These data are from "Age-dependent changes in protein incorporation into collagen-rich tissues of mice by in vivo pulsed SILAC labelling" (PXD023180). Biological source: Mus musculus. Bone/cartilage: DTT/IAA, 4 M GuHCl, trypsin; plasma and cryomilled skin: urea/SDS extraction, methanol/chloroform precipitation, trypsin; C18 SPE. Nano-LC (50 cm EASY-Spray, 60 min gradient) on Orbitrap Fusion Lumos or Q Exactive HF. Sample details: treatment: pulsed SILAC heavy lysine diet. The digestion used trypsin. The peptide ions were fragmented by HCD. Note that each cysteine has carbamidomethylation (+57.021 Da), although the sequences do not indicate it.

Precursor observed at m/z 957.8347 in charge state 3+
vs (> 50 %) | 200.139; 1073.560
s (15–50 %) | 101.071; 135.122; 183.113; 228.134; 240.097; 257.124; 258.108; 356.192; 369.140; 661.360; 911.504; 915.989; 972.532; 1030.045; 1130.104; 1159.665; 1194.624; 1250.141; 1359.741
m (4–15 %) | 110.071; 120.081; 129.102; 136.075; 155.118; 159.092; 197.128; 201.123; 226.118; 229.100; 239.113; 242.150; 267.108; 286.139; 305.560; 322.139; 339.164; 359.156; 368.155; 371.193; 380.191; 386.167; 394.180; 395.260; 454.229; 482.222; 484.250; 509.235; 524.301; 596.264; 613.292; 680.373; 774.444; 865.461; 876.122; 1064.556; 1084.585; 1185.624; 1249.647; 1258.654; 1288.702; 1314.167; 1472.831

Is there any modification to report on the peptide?
Yes, specifically a heavy SILAC label on K18 and a heavy SILAC label on K25.

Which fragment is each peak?
395.260 → y3 +LEK[Label:13C(6)]
524.301 → y4 +E
661.360 → y5 +H
774.444 → y6 +I
911.504 → y7 +H
1159.665 → y10 +GGK[Label:13C(6)]
1288.702 → y11 +E
1359.741 → y12 +A
680.373 → y12++
1472.831 → y13 +I
865.461 → y15++ +EQ
915.989 → y16++ +T
972.532 → y17++ +L
1030.045 → y18++ +D
1073.560 → y19++ +S
1130.104 → y20++ +I
1194.624 → y21++ +E
1258.654 → y22++ +Q
228.134 → b2 +NL
356.192 → b3 +Q
484.250 → b4 +Q
613.292 → b5 +E
135.122 → y1-H2O
1064.556 → y19-H2O++
1185.624 → y21-H2O++
1249.647 → y22-H2O++
1250.141 → y22-NH3++
1314.167 → y23-NH3++
339.164 → b3-NH3
596.264 → b5-NH3
200.139 → a2
183.113 → IS-H2O internal
201.123 → IS internal
239.113 → HE-CO internal
240.097 → QE-H2O internal
242.150 → LQ internal
257.124 → QQ internal
258.108 → QE internal
267.108 → HE internal
359.156 → TEQ internal
368.155 → QQE-H2O internal
371.193 → QEI internal
380.191 → IHE internal
386.167 → QQE internal
509.235 → HELE internal
101.071 → immonium Q
110.071 → immonium H

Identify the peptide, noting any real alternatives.
1. NLQQEISDLTEQIAEGGK[Label:13C(6)]HIHELEK[Label:13C(6)] (confidence 0.99)

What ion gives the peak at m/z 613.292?
Peak m/z 613.292 -> b5: the first 5 residues (NLQQE), charge 1+.